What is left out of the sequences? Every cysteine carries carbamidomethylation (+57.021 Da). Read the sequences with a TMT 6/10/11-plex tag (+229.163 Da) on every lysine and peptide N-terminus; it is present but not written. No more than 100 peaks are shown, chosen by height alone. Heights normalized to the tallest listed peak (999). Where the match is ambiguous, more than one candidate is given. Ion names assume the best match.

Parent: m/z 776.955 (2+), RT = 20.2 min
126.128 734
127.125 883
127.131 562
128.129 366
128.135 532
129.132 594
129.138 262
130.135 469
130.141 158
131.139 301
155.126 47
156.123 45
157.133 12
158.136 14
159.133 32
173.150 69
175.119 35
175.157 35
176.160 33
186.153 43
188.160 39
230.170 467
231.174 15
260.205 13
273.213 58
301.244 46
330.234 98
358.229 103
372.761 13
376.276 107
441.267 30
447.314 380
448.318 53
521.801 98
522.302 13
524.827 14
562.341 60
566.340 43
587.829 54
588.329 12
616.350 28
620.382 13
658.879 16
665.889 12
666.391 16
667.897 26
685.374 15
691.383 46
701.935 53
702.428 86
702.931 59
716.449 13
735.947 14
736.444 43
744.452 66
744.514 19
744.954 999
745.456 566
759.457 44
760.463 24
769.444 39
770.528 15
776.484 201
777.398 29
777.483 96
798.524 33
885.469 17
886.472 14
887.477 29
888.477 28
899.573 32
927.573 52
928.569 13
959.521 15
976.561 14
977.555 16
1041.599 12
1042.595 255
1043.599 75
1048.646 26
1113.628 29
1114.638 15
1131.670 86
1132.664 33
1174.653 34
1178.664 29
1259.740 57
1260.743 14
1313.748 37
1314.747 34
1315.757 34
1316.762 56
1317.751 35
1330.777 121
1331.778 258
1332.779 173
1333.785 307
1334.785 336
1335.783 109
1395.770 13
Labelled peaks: 376.276 y1 +K | 447.314 y2 +A | 562.341 y3 +D | 691.383 y4 +E | 1048.646 y5 +K | 524.827 y5++ | 358.229 b1 +Q | 1178.664 y6-NH3 | 441.267 b2-CH4SO | 798.524 b3-CH4SO | 927.573 b4-CH4SO | 1042.595 b5-CH4SO | 1113.628 b6-CH4SO | 330.234 a1 | 744.954 prec-CH4SO++ | 230.170 tag ion | 126.128 tag reporter | 127.125 tag reporter | 127.131 tag reporter | 128.129 tag reporter | 128.135 tag reporter | 129.132 tag reporter | 129.138 tag reporter | 130.135 tag reporter | 130.141 tag reporter | 131.139 tag reporter | 231.174 tag ion M+1 | 448.318 y2 M+1 | 745.456 prec-CH4SO++ M+1 | 928.569 b4-CH4SO M+1 | 1043.599 b5-CH4SO M+1 | 1114.638 b6-CH4SO M+1
Sequence: QM[+15.9949]KEDAK (prob. 0.99)
Mods: oxidation on M2
Elemental formula: C58[13C]12H120N13[15N]3O20S
Calculated mass: 1551.8899 Da
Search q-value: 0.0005
Protein: Troponin C, skeletal muscle (Tnnc2, P20801)
Species: Mus musculus
Order taken from the database: none

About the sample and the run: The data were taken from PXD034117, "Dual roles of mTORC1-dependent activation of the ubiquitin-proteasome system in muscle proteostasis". The sample analysed here came from Mus musculus. Conditions of this sample: material: skeletal muscle. Protease used: trypsin. Measurements were performed with Q Exactive HF as the instrument.